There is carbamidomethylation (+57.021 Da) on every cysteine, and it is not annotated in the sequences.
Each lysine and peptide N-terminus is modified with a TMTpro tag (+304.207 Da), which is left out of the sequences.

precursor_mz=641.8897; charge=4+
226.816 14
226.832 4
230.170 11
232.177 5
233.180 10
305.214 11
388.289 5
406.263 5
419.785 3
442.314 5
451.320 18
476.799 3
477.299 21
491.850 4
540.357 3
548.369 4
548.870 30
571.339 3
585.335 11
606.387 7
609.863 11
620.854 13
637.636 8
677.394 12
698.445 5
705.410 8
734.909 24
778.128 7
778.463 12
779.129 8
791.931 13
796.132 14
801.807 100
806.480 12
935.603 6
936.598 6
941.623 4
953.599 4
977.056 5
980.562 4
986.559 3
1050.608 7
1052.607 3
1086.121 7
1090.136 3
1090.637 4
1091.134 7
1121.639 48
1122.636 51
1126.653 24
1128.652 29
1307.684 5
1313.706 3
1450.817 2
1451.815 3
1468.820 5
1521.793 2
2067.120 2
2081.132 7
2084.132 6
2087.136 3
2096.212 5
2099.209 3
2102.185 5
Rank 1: TKDSEALDNVKK - very strong, 99%
Modifications: only the fixed ones; Precursor mass error: -1.2 ppm; Cleavages seen: 10 of 11; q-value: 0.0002; Source protein: Uncharacterized protein (Bd0086, Q6MRJ3); Protein's organism: Bdellovibrio bacteriovorus; Measured neutral mass: 2563.530 Da; Order not fixed by the main ion series: S4-E5
Ions assigned: 305.214 whole tag, 406.263 b1, 419.785 b2²⁺, 442.314 y2²⁺, 451.320 y1, 477.299 b3²⁺, 491.850 y3²⁺, 540.357 y4-NH3²⁺, 548.870 y4²⁺, 585.335 b5²⁺, 606.387 y5²⁺, 620.854 b6²⁺, 637.636 precursor-NH3⁴⁺, 677.394 b7²⁺, 698.445 y7²⁺, 705.410 b11³⁺, 734.909 b8²⁺, 791.931 b9²⁺, 806.480 y9²⁺, 953.599 b3, 1468.820 b8, 2096.212 b11-H2O

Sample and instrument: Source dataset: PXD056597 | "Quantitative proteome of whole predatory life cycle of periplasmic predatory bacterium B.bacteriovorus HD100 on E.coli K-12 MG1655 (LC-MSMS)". Species: Bdellovibrio bacteriovorus HD100. Sample conditions: strain: HD100 and K-12 MG1655; material: cell pellet; genotype: wild type; medium: Ca/HEPES buffer. The peptides come from proteins digested with trypsin. Instrument | Orbitrap Fusion Lumos.